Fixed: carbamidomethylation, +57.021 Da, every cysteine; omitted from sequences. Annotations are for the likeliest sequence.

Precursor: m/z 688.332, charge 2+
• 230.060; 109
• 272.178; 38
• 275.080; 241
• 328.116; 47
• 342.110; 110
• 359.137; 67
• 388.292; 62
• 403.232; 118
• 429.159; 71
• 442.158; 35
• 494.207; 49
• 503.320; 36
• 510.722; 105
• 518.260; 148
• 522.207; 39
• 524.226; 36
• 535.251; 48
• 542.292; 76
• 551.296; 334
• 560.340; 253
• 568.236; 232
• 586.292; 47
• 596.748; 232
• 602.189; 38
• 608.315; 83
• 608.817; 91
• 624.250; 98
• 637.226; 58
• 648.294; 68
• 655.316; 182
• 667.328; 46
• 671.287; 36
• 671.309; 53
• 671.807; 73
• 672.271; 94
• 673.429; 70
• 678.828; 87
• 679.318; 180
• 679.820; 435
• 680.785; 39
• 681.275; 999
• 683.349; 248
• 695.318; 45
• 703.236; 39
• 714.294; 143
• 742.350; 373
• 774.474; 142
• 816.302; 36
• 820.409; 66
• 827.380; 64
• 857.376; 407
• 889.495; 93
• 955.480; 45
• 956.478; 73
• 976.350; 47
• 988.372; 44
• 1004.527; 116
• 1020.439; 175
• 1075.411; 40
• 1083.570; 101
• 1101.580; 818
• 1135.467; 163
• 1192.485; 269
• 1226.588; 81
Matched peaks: 388.29 -> y3 +LKK, 503.32 -> y4 +D, 560.34 -> y5 +G, 673.43 -> y6 +I, 774.47 -> y7 +T, 889.50 -> y8 +D, 1004.53 -> y9 +D, 1101.58 -> y10 +P, 551.30 -> y10++, 608.32 -> y11++ +N, 275.08 -> b2 +CN, 602.19 -> b5 +PDD, 703.24 -> b6 +T, 988.37 -> b9 +IGD, 1083.57 -> y10-H2O, 542.29 -> y10-H2O++, 679.82 -> p-NH3++, 328.12 -> internal PDD, 429.16 -> internal PDDT, 442.16 -> internal NPDD, 608.82 -> y11++ isotope
Best hit: CNPDDTIGDLKK [almost certain]
Monoisotopic mass: 1374.6449 Da | Share of listed intensity explained: 36% | Backbone bonds with an ion: 9 of 11

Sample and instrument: Biological source: Adineta vaga. Sample conditions: material: whole animal soluble protein extract. Digestion was done with trypsin. Analysis was carried out on timsTOF Pro.